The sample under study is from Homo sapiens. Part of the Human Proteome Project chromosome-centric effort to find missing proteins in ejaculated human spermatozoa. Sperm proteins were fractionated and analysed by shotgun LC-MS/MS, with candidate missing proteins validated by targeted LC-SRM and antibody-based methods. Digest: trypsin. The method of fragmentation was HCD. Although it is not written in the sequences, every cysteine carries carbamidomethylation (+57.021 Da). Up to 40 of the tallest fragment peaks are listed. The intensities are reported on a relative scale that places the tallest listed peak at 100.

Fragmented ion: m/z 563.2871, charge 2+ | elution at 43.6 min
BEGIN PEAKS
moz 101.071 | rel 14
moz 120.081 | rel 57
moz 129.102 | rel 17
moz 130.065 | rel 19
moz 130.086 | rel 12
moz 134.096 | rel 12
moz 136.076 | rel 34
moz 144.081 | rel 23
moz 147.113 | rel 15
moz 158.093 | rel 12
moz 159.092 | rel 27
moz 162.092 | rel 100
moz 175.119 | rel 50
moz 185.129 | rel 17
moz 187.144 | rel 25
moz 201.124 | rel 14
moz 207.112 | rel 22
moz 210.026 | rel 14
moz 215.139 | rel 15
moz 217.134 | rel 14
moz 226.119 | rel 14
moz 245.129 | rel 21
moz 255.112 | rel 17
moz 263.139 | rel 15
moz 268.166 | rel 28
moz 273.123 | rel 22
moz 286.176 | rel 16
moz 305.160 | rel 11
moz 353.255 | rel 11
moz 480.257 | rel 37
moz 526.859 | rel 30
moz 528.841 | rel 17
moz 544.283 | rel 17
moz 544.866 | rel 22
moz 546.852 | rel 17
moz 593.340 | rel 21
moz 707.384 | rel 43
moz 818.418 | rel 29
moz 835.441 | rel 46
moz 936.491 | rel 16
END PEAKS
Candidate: [+42.0106]-FTQNLSAFR
Confidence: 99%
PTMs: acetylation on the N-terminus | Molecular formula: C51H76N14O15 | Explained intensity: 50% | Organism: Homo sapiens | Residues whose order the peaks leave open: S6-F8
Peak annotations: 101.071 is imm Q | 120.081 is imm F | 158.093 is y1-NH3 | 162.092 is a1 | 175.119 is y1 | 201.124 is LS internal | 263.139 is a2 | 273.123 is b2-H2O | 305.160 is y2-NH3 | 480.257 is y4 | 593.340 is y5 | 707.384 is y6 | 818.418 is y7-NH3 | 835.441 is y7 | 936.491 is y8